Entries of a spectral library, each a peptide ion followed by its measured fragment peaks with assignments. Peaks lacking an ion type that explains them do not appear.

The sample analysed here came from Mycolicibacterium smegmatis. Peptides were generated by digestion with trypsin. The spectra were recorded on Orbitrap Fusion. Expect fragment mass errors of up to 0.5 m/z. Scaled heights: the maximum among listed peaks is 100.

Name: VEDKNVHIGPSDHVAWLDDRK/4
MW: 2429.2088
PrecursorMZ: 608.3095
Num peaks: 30
129.15 15 y1-H2O+
130.15 16 y1-NH3+
159.04 16 W immonium
201.16 45 a2+
229.14 23 b2+
303.24 30 y2+
411.82 22 b7++
418.26 31 y3+
501.88 18 y8++
533.38 16 y4+
545.71 14 b10++
646.54 100 b12++
715.06 51 b13++
748.39 36 y13++
777.82 20 y20+++
805.10 26 y14++
822.39 13 b7+
832.45 46 y6+
833.47 15 y6+ 13C
873.74 15 y15++
903.54 79 y7+
904.49 40 y7+ 13C
935.65 5 b8+
992.62 3 b9+
1002.56 15 y8+
1003.40 9 y8+ 13C
1064.65 6 b19++
1139.62 5 y9+
1291.67 7 b12+
1292.58 3 b12+ 13C
Conf.: confident, 99%

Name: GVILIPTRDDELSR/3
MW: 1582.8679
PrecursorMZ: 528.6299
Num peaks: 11
129.14 31 a2+
157.09 11 b2+
175.14 17 y1+
270.17 21 b3+
375.22 4 y3+
383.16 11 b4+
504.26 12 y4+
544.95 100 y9++
601.52 66 y10++
657.96 68 y11++
714.64 50 y12++
Conf.: confident, 99%

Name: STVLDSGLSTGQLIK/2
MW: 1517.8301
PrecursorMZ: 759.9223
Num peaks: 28
129.11 22 y1-H2O+
147.08 16 y1+
161.03 13 a2+
171.06 28 b2-H2O+
189.11 24 b2+
242.16 17 y2-H2O+
260.18 18 y2+ or a3+
270.15 100 b3-H2O+
288.16 30 b3+
373.29 20 y3+
383.22 12 b4-H2O+
401.21 10 b4+
484.27 10 y4-NH3+
501.42 8 y4+
558.39 32 y5+
559.32 7 y5+ 13C
642.27 13 b7-H2O+
659.46 19 y6+
746.43 42 y7+
747.39 12 y7+ 13C
859.48 22 y8+
916.54 18 y9+
1003.57 48 y10+
1004.52 16 y10+ 13C
1118.60 62 y11+
1119.60 17 y11+ 13C
1231.73 34 y12+
1232.75 10 y12+ 13C
Conf.: confident, 99%

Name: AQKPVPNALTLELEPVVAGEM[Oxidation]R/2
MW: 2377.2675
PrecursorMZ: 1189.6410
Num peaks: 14
175.11 65 y1+
183.11 31 b2-NH3+
200.24 100 b2+
322.12 33 y2+
328.21 31 b3+
425.34 43 b4+
524.26 83 b5+
579.39 40 y5+
678.23 33 y6+
874.50 90 y8+
875.59 29 y8+ 13C
1020.85 21 b10+
1090.34 48 y20++
1116.69 36 y10+
Conf.: confident, 98%

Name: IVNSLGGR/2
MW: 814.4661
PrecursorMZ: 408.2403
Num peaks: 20
157.15 4 y1-H2O+
158.09 10 y1-NH3+
175.11 22 y1+
185.23 75 a2+
213.17 14 b2+
232.14 2 y2+
272.18 14 y3-NH3+
289.14 15 y3+
327.23 3 b3+
402.30 10 y4+
471.33 2 y5-H2O+
489.34 25 y5+
490.30 4 y5+ 13C
586.36 18 y6-NH3+
587.29 4 y6-NH3+ 13C
603.39 100 y6+
604.32 22 y6+ 13C
685.38 5 y7-NH3+
702.41 20 y7+
703.36 7 y7+ 13C
Conf.: confident, 99%